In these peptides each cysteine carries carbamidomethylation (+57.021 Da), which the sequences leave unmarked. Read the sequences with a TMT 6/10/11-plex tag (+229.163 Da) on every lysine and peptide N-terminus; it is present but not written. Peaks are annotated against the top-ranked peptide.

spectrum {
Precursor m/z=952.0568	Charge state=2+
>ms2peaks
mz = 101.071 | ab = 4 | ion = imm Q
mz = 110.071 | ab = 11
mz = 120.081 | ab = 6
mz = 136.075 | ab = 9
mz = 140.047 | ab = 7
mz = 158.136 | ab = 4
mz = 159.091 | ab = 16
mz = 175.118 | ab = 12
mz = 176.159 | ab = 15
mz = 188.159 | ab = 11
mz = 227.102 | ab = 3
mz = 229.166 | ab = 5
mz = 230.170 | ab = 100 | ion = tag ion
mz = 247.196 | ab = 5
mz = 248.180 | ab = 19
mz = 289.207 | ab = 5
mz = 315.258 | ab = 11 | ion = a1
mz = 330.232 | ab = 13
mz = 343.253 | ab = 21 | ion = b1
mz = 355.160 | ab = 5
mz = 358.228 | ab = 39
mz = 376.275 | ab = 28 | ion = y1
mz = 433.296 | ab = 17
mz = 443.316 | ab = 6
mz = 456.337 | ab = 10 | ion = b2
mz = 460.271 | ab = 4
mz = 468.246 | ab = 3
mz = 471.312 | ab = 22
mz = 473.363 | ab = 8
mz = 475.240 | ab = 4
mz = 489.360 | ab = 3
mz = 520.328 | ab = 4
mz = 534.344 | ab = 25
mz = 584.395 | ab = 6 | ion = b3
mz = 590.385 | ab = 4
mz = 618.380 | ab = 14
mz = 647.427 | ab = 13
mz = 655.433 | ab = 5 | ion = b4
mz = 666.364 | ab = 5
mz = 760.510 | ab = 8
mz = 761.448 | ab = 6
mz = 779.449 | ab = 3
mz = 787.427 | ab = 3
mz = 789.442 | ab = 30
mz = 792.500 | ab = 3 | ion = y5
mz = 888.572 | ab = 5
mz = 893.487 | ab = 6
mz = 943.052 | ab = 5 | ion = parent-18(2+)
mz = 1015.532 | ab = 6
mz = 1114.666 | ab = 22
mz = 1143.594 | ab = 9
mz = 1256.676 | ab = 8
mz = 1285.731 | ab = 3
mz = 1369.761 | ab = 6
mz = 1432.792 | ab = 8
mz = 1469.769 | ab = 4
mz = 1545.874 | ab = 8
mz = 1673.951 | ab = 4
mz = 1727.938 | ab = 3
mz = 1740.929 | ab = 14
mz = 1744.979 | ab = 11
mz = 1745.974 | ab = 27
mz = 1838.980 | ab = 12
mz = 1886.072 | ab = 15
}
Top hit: LLQAVQNDLTTTK
Probability: 0.45
Other contenders: AGILMERELERK - 0.10
Another sequence also explains some of the peaks.

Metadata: The sample was sourced from Nematostella vectensis. The sample: material: decellularized mesoglea (extracellular matrix). The digestion used trypsin. The mass spectrometer used for acquisition was Q Exactive.